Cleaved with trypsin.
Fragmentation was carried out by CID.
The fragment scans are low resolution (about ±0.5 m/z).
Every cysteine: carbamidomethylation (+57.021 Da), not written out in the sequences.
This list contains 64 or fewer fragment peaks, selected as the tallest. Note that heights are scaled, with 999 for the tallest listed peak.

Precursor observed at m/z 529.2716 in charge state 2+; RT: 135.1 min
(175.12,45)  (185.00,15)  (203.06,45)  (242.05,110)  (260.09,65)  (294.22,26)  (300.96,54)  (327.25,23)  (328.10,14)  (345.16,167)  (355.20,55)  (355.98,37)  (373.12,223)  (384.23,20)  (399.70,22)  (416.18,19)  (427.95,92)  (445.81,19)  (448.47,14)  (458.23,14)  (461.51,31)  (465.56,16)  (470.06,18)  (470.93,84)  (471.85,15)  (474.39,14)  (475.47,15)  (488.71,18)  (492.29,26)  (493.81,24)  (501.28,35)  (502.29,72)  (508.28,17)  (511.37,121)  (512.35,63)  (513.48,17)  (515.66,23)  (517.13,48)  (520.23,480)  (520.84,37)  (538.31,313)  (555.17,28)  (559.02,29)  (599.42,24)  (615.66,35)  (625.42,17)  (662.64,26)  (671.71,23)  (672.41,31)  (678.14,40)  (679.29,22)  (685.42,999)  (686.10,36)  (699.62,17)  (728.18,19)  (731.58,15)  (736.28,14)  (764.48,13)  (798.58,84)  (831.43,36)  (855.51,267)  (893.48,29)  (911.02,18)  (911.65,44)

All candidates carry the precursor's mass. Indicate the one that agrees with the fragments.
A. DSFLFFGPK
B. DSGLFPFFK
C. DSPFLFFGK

The answer is B, DSGLFPFFK. How many b and y ions does each candidate match? 8 for A, 14 for B and 5 for C.

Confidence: secure
Interpreted peaks: y5 = 685.42, y4 = 538.31, y7 = 855.51, b4 = 373.12, a4 = 345.16, b3-18 = 242.05, y6 = 798.58, b5-18 = 502.29, b3 = 260.09, b4-18 = 355.20, a2 = 175.12, b2 = 203.06, b8-18 = 893.48, y2 = 294.22, a5 = 492.29, b6-18 = 599.42, y6^2+ = 399.70